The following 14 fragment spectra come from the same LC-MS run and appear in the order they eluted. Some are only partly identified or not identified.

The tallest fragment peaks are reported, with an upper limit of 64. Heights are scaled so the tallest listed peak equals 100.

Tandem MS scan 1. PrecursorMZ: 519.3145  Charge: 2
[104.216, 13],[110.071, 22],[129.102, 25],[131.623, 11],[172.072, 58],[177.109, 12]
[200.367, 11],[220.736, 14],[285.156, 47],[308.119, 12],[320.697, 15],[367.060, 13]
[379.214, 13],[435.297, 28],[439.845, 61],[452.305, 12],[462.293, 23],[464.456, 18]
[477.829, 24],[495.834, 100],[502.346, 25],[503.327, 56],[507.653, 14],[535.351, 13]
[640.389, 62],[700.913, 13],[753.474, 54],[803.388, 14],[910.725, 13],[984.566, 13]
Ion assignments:
ion	m/z
imm(H)	110.071
b2	172.072
b3	285.156
y5²⁺	320.697
y8²⁺	462.293
y4	503.327
y5	640.389
y6	753.474
ID: NGLIHRKTV - 0.95
PTMs: none
Protein match: Large ribosomal subunit protein eL28 (RPL28, P46779)
Precursor neutral mass: 1036.614 Da
Residues the ladder does not order: R6-V9

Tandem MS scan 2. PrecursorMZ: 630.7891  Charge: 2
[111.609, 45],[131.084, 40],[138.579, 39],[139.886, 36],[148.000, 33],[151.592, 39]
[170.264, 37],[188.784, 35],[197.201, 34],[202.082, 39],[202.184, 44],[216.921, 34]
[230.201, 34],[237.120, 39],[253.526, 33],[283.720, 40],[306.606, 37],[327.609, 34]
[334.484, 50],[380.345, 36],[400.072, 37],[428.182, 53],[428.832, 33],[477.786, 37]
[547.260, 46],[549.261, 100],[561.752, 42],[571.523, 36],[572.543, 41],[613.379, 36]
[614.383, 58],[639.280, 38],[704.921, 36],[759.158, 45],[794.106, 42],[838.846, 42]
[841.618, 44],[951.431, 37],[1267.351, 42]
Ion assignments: no assignments
ID: not identified
Precursor neutral mass: 1259.564 Da

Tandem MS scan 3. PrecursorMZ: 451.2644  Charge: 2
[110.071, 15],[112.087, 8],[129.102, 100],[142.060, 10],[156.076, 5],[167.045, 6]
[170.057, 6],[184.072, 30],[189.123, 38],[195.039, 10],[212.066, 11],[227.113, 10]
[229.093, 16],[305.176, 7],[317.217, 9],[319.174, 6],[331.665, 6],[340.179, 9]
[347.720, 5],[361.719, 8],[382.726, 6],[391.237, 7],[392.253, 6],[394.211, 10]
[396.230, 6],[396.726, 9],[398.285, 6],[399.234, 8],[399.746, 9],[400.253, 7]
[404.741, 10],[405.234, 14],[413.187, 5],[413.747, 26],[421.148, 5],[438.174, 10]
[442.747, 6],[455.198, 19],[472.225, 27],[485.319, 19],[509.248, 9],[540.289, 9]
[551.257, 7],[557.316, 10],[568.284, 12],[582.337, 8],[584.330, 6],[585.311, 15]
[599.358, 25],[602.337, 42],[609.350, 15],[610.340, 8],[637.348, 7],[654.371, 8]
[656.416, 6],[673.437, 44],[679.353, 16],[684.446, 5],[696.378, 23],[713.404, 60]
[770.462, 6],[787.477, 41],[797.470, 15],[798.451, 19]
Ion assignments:
ion	m/z
imm(R-NH3)	112.087
y2	189.123
b2-NH3	212.066
b2	229.093
y3	317.217
internal-RIK	398.285
b7-H2O²⁺	404.741
b7-NH3²⁺	405.234
b7²⁺	413.747
p-NH3²⁺	442.747
b4-NH3	455.198
b4	472.225
internal-SRIK	485.319
a5	557.316
b5-NH3	568.284
b5	585.311
y6	673.437
b6-NH3	696.378
b6	713.404
y7	787.477
ID: NNSRIKLG - 0.95
PTMs: none
Precursor neutral mass: 900.514 Da
Residues the ladder does not order: S3-R4

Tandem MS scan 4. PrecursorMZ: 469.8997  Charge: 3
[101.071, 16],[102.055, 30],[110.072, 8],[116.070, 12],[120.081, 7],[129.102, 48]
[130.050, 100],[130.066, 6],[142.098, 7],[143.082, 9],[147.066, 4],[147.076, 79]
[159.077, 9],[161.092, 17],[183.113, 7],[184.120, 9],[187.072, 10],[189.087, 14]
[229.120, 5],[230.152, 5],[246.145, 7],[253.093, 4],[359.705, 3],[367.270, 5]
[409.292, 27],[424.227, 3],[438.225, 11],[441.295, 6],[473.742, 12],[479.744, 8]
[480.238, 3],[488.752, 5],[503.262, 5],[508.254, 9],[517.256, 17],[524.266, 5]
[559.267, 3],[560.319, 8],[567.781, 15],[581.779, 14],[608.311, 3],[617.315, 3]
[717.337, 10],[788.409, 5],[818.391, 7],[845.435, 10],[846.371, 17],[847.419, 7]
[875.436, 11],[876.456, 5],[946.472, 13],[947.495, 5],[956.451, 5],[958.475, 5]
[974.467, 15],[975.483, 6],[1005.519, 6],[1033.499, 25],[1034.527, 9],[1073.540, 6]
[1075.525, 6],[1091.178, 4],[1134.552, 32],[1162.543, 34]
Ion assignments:
ion	m/z
imm(Q)	101.071
imm(E)	102.055
y1-NH3	130.050
y1	147.076
internal-TG	159.077
a2	161.092
internal-GE	187.072
b2	189.087
y2-NH3	229.120
internal-TK	230.152
y2	246.145
b7²⁺	438.225
b8-H2O²⁺	479.744
b8-NH3²⁺	480.238
b8²⁺	488.752
b9-H2O²⁺	508.254
b9²⁺	517.256
b5	560.319
b10²⁺	581.779
b7	875.436
b8-H2O	958.475
b9	1033.499
a10	1134.552
b10	1162.543
ID: STKSRWETGEVQ - 0.98
PTMs: none
Protein match: Lymphocyte-specific protein 1 (LSP1, P33241)
Precursor neutral mass: 1406.677 Da
Residues the ladder does not order: S1-T2, K3-R5, W6-E7

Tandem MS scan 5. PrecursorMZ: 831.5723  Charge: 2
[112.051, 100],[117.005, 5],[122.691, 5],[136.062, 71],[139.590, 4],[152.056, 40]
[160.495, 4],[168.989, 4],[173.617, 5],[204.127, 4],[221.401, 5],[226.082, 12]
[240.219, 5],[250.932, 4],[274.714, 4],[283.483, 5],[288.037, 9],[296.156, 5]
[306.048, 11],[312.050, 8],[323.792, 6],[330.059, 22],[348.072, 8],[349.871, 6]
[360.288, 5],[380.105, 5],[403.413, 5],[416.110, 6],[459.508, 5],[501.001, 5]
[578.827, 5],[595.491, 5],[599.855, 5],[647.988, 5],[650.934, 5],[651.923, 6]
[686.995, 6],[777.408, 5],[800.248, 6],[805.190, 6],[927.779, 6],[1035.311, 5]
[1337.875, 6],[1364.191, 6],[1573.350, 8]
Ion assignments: no assignments
ID: unknown
Precursor neutral mass: 1661.130 Da

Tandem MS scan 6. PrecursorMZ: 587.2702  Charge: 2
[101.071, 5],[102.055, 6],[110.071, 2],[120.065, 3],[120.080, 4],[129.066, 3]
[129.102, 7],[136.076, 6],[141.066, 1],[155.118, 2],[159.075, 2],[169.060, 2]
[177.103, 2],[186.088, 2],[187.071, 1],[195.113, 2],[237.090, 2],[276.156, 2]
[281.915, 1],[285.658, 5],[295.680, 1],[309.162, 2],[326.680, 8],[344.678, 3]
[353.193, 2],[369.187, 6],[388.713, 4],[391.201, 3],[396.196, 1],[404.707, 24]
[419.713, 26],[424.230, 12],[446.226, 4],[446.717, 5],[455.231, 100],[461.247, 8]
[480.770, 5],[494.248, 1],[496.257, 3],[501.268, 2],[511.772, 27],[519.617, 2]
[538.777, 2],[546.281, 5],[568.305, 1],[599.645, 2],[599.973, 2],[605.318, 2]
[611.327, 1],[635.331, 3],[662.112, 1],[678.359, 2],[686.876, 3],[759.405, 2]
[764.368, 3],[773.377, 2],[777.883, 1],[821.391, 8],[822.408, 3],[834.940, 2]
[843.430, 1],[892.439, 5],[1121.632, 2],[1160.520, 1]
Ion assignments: no assignments
ID: not identified
Precursor neutral mass: 1172.526 Da

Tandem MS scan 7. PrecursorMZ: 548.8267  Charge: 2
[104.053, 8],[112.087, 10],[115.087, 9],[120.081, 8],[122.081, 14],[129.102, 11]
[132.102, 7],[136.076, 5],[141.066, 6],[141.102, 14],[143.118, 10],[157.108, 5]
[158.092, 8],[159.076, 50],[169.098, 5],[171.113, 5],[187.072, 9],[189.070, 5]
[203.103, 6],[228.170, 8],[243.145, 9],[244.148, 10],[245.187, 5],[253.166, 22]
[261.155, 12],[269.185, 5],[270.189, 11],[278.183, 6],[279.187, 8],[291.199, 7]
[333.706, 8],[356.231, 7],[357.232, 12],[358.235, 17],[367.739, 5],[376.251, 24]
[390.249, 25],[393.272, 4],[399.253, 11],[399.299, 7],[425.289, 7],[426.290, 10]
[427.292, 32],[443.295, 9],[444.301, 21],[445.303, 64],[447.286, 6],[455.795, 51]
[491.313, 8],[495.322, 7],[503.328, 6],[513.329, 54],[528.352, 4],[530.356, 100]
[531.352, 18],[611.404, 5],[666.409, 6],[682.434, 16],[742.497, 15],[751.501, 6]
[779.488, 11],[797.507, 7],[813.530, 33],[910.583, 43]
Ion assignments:
ion	m/z
imm(R-NH3)	112.087
y1	132.102
a2	159.076
b2	187.072
y2	245.187
y9-NH3²⁺	447.286
y9²⁺	455.795
y10²⁺	491.313
y7	742.497
y8	813.530
y9	910.583
ID: DAPAGRKVGLI - 0.95
PTMs: none
Protein match: Large ribosomal subunit protein uL2 (RPL8, P62917)
Precursor neutral mass: 1095.639 Da
Residues the ladder does not order: G5-G9

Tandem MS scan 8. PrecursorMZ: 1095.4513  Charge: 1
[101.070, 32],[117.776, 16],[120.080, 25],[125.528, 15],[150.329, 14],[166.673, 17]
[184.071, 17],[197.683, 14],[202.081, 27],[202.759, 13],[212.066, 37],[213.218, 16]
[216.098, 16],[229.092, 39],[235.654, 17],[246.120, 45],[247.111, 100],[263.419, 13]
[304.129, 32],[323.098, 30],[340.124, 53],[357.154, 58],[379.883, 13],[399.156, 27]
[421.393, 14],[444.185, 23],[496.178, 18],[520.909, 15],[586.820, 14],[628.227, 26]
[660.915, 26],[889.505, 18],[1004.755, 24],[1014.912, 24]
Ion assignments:
ion	m/z
imm(Q)	101.070
imm(F)	120.080
b2	229.092
y2	247.111
y3	304.129
b3	357.154
b4	444.185
b6-NH3	628.227
ID: NNQSSNFGPM - 0.95
PTMs: none
Precursor neutral mass: 1094.444 Da
Residues the ladder does not order: S5-F7, P9-M10

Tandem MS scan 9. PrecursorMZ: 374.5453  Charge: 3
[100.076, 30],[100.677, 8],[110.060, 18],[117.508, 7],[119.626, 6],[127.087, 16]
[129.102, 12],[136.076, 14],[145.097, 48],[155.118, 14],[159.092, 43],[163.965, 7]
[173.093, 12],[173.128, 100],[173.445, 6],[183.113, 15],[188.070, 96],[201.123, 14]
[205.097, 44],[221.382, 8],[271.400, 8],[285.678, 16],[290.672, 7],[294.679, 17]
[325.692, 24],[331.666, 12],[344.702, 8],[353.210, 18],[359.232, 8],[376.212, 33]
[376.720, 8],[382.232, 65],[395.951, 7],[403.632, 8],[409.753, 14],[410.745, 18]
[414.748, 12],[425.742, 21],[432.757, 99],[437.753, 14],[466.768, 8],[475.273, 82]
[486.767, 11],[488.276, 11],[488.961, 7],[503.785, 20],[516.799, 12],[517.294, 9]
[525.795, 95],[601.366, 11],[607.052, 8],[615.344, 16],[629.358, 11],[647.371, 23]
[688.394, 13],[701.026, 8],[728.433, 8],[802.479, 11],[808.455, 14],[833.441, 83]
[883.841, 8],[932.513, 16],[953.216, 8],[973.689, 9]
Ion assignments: no assignments
ID: none found
Precursor neutral mass: 1120.614 Da

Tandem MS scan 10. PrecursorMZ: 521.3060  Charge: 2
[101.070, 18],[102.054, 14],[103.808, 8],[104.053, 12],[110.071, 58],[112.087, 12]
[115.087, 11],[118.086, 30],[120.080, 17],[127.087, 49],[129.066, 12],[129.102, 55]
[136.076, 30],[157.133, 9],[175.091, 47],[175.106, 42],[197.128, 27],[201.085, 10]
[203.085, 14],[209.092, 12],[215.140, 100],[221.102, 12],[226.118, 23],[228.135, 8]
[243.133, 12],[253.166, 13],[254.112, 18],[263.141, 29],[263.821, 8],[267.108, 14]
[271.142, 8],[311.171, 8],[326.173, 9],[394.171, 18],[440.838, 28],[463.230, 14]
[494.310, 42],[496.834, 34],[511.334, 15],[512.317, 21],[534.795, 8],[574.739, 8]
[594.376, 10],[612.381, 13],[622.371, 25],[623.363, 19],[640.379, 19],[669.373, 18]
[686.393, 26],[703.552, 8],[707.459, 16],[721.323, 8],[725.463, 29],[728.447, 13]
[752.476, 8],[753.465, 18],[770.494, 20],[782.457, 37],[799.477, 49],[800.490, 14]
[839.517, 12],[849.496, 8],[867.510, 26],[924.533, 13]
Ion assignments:
ion	m/z
imm(E)	102.054
imm(R-NH3)	112.087
y1	118.086
y2	175.106
a2	215.140
y3-H2O	228.135
b2	243.133
b4-H2O	494.310
b4	512.317
a6	612.381
b6-H2O	622.371
b6-NH3	623.363
b6	640.379
y9-NH3	782.457
y9	799.477
b9-H2O	849.496
b9	867.510
b10	924.533
ID: LERLGAGVAGV - 0.70
Precursor neutral mass: 1040.597 Da

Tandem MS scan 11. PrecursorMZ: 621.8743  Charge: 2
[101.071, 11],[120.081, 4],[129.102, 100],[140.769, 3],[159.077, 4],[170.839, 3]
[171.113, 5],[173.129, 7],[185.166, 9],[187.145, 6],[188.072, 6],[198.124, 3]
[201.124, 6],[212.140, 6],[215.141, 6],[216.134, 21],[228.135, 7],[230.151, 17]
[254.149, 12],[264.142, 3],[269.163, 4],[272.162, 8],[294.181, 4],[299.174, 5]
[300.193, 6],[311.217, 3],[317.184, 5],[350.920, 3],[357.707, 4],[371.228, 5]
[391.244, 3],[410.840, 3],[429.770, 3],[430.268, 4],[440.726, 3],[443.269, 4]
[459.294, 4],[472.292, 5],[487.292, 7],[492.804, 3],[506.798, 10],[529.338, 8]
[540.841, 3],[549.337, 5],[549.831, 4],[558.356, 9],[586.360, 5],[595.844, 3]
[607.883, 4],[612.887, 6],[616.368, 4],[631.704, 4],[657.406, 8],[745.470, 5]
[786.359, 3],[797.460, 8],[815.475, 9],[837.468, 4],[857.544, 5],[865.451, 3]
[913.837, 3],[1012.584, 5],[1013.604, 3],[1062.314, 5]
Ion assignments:
ion	m/z
y1-H2O	129.102
b2-H2O	212.140
b2	230.151
b4	430.268
y4	459.294
y9	1013.604
ID: KTLSKEPSKPK - 0.45
Precursor neutral mass: 1241.734 Da

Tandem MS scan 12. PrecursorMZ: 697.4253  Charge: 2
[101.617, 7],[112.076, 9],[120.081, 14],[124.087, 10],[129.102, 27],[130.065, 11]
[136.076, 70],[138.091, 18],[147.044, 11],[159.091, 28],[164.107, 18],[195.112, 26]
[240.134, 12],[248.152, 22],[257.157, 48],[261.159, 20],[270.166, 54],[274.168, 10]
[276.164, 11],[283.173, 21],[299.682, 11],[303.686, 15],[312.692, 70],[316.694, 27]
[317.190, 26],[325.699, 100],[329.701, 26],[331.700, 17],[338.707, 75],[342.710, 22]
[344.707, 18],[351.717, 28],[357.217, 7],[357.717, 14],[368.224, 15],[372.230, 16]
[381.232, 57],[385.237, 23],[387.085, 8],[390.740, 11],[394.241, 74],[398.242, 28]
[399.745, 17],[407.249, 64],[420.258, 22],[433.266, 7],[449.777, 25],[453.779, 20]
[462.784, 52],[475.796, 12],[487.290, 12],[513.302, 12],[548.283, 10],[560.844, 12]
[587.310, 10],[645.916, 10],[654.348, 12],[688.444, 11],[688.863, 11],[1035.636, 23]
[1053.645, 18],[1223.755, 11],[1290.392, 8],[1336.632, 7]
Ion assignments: no assignments
ID: unassigned
Precursor neutral mass: 1392.836 Da

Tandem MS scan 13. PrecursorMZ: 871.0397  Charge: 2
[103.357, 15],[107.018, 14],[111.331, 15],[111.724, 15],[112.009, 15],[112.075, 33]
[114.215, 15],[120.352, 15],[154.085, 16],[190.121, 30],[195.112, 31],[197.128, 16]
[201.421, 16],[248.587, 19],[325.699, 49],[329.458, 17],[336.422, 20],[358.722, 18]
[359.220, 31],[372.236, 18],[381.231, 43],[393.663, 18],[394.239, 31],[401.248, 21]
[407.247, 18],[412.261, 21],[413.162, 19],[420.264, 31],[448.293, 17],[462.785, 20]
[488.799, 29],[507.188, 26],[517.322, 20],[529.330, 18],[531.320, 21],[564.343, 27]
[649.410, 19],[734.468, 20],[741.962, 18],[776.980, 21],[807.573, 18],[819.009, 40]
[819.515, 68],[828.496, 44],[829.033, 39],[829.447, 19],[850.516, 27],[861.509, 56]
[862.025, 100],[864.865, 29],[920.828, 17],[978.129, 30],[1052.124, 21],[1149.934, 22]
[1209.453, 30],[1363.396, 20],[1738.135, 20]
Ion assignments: no assignments
ID: none found
Precursor neutral mass: 1740.065 Da

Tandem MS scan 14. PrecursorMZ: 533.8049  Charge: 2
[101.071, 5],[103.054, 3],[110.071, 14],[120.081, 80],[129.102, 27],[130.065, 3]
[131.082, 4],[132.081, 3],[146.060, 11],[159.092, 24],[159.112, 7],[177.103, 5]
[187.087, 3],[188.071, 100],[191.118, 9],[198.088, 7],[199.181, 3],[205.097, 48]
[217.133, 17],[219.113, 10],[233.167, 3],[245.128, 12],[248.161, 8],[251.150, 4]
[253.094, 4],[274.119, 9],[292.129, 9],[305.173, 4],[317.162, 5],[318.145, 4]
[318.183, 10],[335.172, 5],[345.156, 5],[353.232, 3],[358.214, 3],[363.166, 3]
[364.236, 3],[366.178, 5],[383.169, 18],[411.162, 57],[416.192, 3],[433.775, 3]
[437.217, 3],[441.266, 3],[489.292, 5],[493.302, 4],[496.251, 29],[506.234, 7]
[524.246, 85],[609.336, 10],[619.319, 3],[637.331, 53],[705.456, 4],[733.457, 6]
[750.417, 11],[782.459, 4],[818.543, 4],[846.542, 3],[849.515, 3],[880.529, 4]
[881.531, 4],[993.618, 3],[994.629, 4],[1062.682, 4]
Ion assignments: no assignments
ID: no peptide assigned
Precursor neutral mass: 1065.595 Da

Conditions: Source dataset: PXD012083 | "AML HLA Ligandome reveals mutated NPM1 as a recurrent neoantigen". The sample material stems from Homo sapiens. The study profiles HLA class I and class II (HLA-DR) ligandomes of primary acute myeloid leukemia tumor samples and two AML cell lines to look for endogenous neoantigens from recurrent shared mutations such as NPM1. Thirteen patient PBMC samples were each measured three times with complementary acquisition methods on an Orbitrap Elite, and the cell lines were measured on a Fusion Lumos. Sample details: material: peripheral blood mononuclear cells; clinical group: acute myeloid leukemia; extract: HLA-bound peptides (immunoprecipitation). No protease step here; the peptides were measured undigested. The fragments were produced by HCD.